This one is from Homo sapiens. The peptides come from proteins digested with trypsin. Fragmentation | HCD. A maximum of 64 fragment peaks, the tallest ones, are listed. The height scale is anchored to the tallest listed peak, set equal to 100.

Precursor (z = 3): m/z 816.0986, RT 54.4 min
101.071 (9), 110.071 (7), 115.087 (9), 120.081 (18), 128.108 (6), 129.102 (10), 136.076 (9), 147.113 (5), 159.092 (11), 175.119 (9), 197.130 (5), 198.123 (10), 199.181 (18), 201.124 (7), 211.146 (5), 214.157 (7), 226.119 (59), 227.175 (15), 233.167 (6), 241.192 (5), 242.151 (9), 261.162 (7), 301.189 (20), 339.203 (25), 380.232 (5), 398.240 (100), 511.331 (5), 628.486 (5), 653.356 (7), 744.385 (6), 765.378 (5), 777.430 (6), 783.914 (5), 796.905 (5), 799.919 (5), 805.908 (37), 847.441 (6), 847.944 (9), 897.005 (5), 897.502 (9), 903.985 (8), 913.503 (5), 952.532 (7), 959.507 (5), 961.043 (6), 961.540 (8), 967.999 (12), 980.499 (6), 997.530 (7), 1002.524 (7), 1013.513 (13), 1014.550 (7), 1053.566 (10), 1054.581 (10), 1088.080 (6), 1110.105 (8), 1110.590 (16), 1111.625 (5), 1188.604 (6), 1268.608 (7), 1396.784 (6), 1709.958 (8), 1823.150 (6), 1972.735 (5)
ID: PQLWQTIQTQGHFQLQLPPGK isolated at M+1 - 0.85
PTMs: none
Formula: C113H173N31O30
Intensity explained: 54%
Protein: Thyroglobulin (TG, P01266)
Residues: 1284-1304
Species: Homo sapiens
Order not fixed by the main ion series: P1-Q2, W4-Q5, T6-Q14, P19-G20
Interpreted peaks: 147.113 = y1 +K | 301.189 = y3 +PG | 398.240 = y4 +P | 511.331 = y5 +L | 897.005 = y16++ | 1110.590 = y19++ +LWQ | 226.119 = b2 +PQ | 339.203 = b3 +L | 847.441 = b14++ | 903.985 = b15++ +L | 967.999 = b16++ +Q | 129.102 = y1-H2O | 380.232 = y4-H2O | 198.123 = a2 | 211.146 = int. LP | 214.157 = int. QL-CO | 242.151 = int. QL | 101.071 = imm Q | 110.071 = imm H | 120.081 = imm F | 159.092 = imm W | 847.944 = b14++ 13C | 897.502 = y16++ 13C